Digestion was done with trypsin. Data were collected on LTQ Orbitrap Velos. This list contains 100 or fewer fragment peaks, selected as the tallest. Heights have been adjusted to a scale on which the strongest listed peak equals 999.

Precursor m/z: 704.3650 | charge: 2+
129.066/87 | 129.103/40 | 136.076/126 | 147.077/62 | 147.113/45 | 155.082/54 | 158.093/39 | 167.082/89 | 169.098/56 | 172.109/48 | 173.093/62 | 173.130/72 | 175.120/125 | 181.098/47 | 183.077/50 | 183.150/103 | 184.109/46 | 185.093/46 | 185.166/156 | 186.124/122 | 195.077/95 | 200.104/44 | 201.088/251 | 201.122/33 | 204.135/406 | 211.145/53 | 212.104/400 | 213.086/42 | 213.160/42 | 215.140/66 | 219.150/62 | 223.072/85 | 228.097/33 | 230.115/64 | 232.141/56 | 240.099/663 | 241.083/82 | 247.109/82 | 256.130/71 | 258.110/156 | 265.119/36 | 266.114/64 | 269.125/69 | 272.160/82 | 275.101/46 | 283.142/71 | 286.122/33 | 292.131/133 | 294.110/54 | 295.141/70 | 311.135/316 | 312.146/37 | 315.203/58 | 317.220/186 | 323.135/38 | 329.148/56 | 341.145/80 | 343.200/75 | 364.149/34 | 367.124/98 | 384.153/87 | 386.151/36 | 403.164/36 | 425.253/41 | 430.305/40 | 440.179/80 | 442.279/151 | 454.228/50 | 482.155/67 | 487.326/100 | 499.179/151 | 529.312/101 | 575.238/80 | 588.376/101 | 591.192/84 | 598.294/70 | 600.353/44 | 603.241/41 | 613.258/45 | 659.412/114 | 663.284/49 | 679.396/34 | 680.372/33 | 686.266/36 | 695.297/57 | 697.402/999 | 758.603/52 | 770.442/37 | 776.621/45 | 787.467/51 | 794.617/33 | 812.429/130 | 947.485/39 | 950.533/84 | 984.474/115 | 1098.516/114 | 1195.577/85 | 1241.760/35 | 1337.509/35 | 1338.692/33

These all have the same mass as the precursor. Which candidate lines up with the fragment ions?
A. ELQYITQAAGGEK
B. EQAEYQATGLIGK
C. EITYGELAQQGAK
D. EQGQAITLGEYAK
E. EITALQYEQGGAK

Choice B, EQAEYQATGLIGK. How many b and y ions does each candidate match? 2 for A, 11 for B, 1 for C, 3 for D and 1 for E.

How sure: 99%
Explained peaks:
- y1-H2O+, 129.103
- Y immonium, 136.076
- y1+, 147.113
- y2-H2O+, 186.124
- y2+, 204.135
- a2+, 230.115
- b2-H2O+, 240.099
- b2-NH3+, 241.083
- b2+, 258.110
- int. TGL, 272.160
- b3-H2O+, 311.135
- y3+, 317.220
- b3+, 329.148
- int. ATGL, 343.200
- int. AEY, 364.149
- y4+, 430.305
- b4-H2O+, 440.179
- y5+, 487.326
- y6+, 588.376
- b5-H2O+, 603.241
- y7+, 659.412
- y8-NH3+, 770.442
- y8+, 787.467
- y9+, 950.533